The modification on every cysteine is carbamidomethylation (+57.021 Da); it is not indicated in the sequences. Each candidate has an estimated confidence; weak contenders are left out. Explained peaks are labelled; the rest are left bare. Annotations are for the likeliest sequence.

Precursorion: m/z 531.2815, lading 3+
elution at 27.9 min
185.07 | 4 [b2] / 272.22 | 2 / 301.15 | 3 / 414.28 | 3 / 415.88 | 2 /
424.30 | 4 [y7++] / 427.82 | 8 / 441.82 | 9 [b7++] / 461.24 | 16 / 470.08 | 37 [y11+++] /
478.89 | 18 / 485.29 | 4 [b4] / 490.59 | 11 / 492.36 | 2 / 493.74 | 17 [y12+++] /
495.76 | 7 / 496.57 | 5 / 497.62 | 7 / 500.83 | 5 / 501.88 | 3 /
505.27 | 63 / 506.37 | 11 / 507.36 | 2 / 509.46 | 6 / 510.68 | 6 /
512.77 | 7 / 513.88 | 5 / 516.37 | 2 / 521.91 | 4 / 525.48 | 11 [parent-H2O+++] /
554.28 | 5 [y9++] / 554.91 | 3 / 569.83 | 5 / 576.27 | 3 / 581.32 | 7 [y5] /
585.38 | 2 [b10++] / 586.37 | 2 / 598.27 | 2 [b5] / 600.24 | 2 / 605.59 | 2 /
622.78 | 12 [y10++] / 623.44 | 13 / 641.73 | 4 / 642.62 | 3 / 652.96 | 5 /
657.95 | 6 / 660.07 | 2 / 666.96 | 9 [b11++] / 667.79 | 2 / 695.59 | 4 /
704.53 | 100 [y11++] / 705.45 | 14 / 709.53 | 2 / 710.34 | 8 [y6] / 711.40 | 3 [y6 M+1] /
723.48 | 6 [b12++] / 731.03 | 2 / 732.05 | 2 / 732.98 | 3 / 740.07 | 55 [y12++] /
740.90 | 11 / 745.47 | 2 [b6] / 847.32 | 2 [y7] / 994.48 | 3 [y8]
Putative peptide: IAYHLFHEGTYLK, 99%
Modified residues: none; Formula: C77H110N18O19; Precursor error: +2.0 ppm; Backbone bonds with an ion: 11 of 12; Observed mass: 1590.823 Da; Residues whose order the peaks leave open: G9-T10

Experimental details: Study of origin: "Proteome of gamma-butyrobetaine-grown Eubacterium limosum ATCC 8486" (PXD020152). The sample originates from Eubacterium limosum. Experimental condition: strain: ATCC 8486; genome: CP019962.1; material: cells; treatment: gamma-butyrobetaine as growth substrate; dose: 50 mM; medium: defined anaerobic low salt medium. Proteins were digested with trypsin. The experiment used Orbitrap Fusion as its mass spectrometer. Fragments were measured at unit resolution, so match them within 0.5 m/z.